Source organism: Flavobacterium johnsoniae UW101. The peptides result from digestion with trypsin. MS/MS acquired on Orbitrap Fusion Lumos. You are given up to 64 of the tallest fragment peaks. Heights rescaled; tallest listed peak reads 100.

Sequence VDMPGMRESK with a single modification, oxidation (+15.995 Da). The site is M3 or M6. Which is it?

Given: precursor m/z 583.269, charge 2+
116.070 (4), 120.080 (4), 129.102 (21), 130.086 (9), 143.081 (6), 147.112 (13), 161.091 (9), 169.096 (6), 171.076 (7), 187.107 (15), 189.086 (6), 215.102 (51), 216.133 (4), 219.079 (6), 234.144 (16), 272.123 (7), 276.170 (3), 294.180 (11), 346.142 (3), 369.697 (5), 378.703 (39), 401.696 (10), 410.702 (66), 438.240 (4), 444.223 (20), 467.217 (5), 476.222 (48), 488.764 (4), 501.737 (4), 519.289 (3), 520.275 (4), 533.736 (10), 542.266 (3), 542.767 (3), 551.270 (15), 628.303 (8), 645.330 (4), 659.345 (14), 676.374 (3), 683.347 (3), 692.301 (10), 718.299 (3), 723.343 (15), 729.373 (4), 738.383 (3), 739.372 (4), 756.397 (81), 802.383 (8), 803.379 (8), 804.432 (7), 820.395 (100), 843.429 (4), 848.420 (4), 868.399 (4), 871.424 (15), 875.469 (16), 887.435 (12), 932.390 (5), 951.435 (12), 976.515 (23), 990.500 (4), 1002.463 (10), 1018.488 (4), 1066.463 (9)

Site = M6; peptide = VDMPGM[Oxidation]RESK. Ion evidence (y7^2 at 410.702, y6 at 723.343 and y7 at 820.395) fits M6, not M3.

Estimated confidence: 99%
Assignments: [(147.112, "y1"), (234.144, "y2"), (519.289, "y4"), (723.343, "y6"), (820.395, "y7"), (410.702, "y7^2"), (951.435, "y8"), (476.222, "y8^2"), (1066.463, "y9"), (533.736, "y9^2"), (215.102, "b2"), (346.142, "b3"), (932.390, "b8"), (129.102, "y1-H2O"), (130.086, "y1-NH3"), (216.133, "y2-H2O"), (659.345, "y6-CH4SO"), (756.397, "y7-CH4SO"), (802.383, "y7-H2O"), (378.703, "y7-CH4SO^2"), (401.696, "y7-H2O^2"), (887.435, "y8-CH4SO"), (444.223, "y8-CH4SO^2"), (467.217, "y8-H2O^2"), (1002.463, "y9-CH4SO"), (501.737, "y9-CH4SO^2"), (868.399, "b8-CH4SO"), (187.107, "a2"), (551.270, "parent-CH4SO^2")]
Likely co-fragmented peptide: STTAQRPEFK [z=2] - b2 189.086, y2 294.180, y4 520.275, b6 645.330, y5 676.374, y6 804.432, b8 871.424, y7 875.469, y8 976.515, b9 1018.488